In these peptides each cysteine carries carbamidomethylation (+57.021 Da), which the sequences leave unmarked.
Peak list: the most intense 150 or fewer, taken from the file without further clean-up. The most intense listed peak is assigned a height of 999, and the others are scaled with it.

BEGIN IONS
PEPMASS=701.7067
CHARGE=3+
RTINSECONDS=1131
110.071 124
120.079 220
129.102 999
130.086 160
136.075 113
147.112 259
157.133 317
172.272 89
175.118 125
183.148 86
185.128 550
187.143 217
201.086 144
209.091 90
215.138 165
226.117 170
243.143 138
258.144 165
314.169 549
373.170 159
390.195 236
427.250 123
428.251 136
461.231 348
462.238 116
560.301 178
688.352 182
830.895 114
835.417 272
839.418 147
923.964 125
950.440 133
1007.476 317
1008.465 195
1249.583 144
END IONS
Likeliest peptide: IAELKEAVNKGDFGAVANEK
Est. probability: 99%
Chemical formula: C92H151N25O31; Precursor mass error: -1.2 ppm; Matched intensity: 75%; Backbone bonds with an ion: 12 of 19; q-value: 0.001; Source protein: Photosystem II Psb31 protein domain-containing protein (PHATRDRAFT_46529, B7G1J1); Residues: 77-96; Organism: Phaeodactylum tricornutum; Precursor neutral mass: 2102.098 Da
Assigned peaks:
ion	m/z
immonium F	120.08
y1-H2O	129.10
y1-NH3	130.09
y1	147.11
a2	157.13
b2	185.13
internal-AE	201.09
internal-NK	243.14
y2-H2O	258.14
b3	314.17
y3-NH3	373.17
y3	390.20
b4	427.25
y4	461.23
y4 isotope	462.24
y5	560.30
y7	688.35
y8	835.42
y9	950.44
y10	1007.48
y12	1249.58

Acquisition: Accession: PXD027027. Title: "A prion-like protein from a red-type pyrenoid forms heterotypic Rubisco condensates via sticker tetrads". Sample origin: Phaeodactylum tricornutum CCAP 1055/1. The sample: strain: CCAP 1055/1; material: cells, soluble lysate fraction; extract: anti-Rubisco co-immunoprecipitation; treatment: DSP crosslinking. Protease used: trypsin. The fragmentation method was HCD, and the measurements were made on Q Exactive.